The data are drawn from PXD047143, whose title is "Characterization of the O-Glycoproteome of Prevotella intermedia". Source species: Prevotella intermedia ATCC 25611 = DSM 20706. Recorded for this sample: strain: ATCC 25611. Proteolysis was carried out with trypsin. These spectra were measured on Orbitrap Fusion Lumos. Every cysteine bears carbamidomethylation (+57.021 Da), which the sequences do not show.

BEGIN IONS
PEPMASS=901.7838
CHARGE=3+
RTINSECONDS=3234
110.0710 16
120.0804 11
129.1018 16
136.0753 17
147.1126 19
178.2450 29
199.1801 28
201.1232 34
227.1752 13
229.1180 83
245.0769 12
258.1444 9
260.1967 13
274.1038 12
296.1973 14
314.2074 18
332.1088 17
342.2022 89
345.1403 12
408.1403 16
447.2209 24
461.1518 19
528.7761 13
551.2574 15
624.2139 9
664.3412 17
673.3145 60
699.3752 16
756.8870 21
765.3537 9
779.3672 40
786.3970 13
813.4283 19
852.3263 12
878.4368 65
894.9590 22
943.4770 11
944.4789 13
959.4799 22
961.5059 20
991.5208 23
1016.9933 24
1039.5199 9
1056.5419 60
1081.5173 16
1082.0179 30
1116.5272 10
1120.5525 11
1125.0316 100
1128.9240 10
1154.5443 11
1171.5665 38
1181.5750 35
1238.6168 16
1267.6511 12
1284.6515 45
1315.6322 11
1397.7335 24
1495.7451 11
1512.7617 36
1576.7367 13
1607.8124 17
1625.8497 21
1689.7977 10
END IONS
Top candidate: LDLLSEDEYLDILDNRLPEGNEK (confidence 99%)
Molecular formula: C117H187N29O44 | Theoretical neutral mass: 2702.3287 Da | Precursor error: +0.3 ppm | Intensity explained: 71% | Cleavages seen: 16 of 22 | Organism: Prevotella intermedia | Neutral mass: 2702.330 Da | Residues whose order the peaks leave open: L1-D2, D7-E8, N15-R16, P18-E19, G20-E22
Explained peaks: 129.1018 (y1-H2O), 136.0753 (Y immonium), 147.1126 (y1), 199.1801 (int LL-CO), 201.1232 (a2), 227.1752 (int LL), 229.1180 (b2), 245.0769 (int ED), 258.1444 (y2-H2O), 314.2074 (a3), 332.1088 (int SED), 342.2022 (b3), 408.1403 (int DEY), 447.2209 (y4), 461.1518 (int SEDE), 528.7761 (y9++), 673.3145 (y6), 699.3752 (y12++), 756.8870 (y13++), 813.4283 (y14++), 894.9590 (y15++), 959.4799 (b16++), 1016.9933 (y17++), 1039.5199 (y9-NH3), 1056.5419 (y9), 1081.5173 (y18++), 1082.0179 (y18++ iso1), 1116.5272 (y19-NH3++), 1120.5525 (b19-NH3++), 1125.0316 (y19++), 1154.5443 (y10-NH3), 1171.5665 (y10), 1181.5750 (y20++), 1284.6515 (y11), 1397.7335 (y12), 1495.7451 (y13-NH3), 1512.7617 (y13), 1625.8497 (y14)